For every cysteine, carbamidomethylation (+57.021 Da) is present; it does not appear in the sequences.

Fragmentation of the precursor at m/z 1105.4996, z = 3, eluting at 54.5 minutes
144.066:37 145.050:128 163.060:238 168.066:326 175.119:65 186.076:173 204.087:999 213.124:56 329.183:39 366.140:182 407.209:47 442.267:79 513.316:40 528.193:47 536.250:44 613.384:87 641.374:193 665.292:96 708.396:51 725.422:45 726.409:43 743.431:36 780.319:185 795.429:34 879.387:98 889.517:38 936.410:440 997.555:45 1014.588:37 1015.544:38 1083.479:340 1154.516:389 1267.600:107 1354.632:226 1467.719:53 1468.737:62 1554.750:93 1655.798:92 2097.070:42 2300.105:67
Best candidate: none found
Measured neutral mass: 3313.477 Da

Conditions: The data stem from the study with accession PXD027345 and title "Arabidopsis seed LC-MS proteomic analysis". This one is from Arabidopsis thaliana. Sample details: strain: Columbia-0; material: germinating seeds; genotype: wild type; extract: total protein, chloroform/methanol precipitation, tryptic digest. The peptides result from digestion with trypsin. Mass spectrometer: Q Exactive HF. Fragmentation method: HCD.